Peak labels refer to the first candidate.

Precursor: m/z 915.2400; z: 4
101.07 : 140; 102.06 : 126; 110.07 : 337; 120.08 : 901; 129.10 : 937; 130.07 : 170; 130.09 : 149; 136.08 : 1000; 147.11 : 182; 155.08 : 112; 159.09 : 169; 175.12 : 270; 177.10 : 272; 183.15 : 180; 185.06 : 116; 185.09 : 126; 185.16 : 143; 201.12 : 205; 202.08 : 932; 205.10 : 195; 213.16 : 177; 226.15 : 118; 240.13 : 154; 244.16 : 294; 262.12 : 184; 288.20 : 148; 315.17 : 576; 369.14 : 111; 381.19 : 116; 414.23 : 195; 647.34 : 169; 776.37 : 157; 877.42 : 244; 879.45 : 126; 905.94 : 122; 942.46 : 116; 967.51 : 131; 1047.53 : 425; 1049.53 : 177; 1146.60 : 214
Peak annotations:
101.07,immonium Q
102.06,immonium E
129.10,y1-H2O
130.09,y1-NH3
147.11,y1
185.06,b2-NH3
202.08,b2
226.15,y2-H2O
244.16,y2
315.17,b3
414.23,b4
647.34,y6
877.42,y8
1047.53,y10
1146.60,y11
Plausible peptides:
  SNIVLLSAEEKKEQTIEIKEEVVGLTETSSQPK picked at isotope +1 0.50
  SNIVLLSAEEKKEQ[+0.9840]TIEIKEEVVGLTETSSQPK 0.40
Organism: Homo sapiens; Neutral mass: 3656.931 Da (M+1 peak)

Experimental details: Taxon: Homo sapiens. Sample details: material: peripheral blood mononuclear cells; treatment: untreated control; extract: nuclear proteins; method: Q Exactive LC-MS/MS. Digestion of the proteins employed trypsin. Fragmentation technique: HCD.